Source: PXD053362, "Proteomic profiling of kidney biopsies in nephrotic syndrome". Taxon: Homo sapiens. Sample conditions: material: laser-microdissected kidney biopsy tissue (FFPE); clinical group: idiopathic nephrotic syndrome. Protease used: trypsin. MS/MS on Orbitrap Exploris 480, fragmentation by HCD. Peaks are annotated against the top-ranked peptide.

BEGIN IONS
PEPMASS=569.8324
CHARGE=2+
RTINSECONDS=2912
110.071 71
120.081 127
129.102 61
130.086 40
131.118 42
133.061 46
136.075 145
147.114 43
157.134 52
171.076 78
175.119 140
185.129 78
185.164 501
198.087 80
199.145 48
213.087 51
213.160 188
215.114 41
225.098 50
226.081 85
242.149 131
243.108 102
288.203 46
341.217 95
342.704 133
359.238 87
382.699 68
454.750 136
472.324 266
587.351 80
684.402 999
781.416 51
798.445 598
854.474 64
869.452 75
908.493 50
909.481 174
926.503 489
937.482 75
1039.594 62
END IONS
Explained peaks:
y1+ 175.119
y2+ 288.203
y3+ 359.238
y4+ 472.324
y5+ 587.351
y6+ 684.402
y6++ 342.704
y7+ 798.445
y8+ 926.503
y9+ 1039.594
b2+ 213.160
b3+ 341.217
y7-NH3+ 781.416
y8-H2O+ 908.493
y8-NH3+ 909.481
y8-H2O++ 454.750
a2+ 185.164
internal LA-CO 157.134
internal LA 185.129
internal PD 213.087
internal QN-CO 215.114
internal LQ 242.149
internal QN 243.108
Best match: VLQNPDLALR (0.99)
Modifications: none
Calculated monoisotopic mass: 1137.6506 Da
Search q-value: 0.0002
Protein: Clathrin heavy chain 1 (CLTC, Q00610)
Position in protein: 341-350
Residues whose order the peaks leave open: none